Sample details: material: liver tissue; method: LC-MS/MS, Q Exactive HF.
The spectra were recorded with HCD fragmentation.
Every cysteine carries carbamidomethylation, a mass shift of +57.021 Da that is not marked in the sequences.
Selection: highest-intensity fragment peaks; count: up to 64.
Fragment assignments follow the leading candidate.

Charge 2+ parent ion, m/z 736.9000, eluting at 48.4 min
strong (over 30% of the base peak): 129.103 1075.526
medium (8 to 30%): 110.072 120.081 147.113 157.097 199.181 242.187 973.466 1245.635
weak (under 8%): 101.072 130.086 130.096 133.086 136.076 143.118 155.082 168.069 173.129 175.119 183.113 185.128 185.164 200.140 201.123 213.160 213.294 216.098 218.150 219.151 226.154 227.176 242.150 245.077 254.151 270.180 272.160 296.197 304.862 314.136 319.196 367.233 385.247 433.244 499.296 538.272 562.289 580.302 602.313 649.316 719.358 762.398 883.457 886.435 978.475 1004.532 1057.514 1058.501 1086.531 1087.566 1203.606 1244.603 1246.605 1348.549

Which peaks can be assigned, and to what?
129.10 (a1), 130.09 (y1-NH3), 147.11 (y1), 157.10 (b1), 200.14 (y2-H2O), 201.12 (y2-NH3), 216.10 (internal NT), 218.15 (y2), 226.15 (internal KP), 242.19 (a2), 270.18 (b2), 314.14 (internal PSE), 319.20 (y3), 433.24 (y4), 538.27 (y10 2+), 562.29 (y5), 602.31 (y11 2+), 649.32 (y6), 762.40 (y7), 978.48 (y9), 1057.51 (y10-H2O), 1058.50 (y10-NH3), 1075.53 (y10), 1203.61 (y11)

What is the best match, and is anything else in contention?
(+43.01)-IIKPSELSENTAK
Conf.: 0.99

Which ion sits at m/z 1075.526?
At m/z 1075.526 the ion is y10, which denotes the last 10 residues (PSELSENTAK), charge 1+.

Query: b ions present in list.
b1 and b2.